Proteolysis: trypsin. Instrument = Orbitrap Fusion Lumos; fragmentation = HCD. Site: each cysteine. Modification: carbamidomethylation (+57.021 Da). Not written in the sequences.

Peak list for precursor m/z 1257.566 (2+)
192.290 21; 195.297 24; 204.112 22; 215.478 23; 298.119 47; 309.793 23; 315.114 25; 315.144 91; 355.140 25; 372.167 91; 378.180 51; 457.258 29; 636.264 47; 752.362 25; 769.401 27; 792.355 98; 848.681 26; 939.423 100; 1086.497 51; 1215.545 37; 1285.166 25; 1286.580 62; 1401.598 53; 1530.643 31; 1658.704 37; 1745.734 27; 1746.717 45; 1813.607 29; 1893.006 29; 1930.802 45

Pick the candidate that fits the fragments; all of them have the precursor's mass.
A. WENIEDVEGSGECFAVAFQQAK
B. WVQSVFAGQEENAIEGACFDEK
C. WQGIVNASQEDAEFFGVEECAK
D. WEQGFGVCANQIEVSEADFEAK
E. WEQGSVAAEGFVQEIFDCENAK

C. Matched b and y fragment ions: 0 for A, 0 for B, 15 for C, 0 for D and 0 for E.

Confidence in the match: 0.99
Fragment assignments:
298.119	b2-NH3
315.144	b2
355.140	b3-NH3
372.167	b3
378.180	y3
636.264	y5
769.401	b7
792.355	y7
939.423	y8
1086.497	y9
1215.545	y10
1286.580	y11
1401.598	y12
1530.643	y13
1658.704	y14
1745.734	y15
1930.802	y17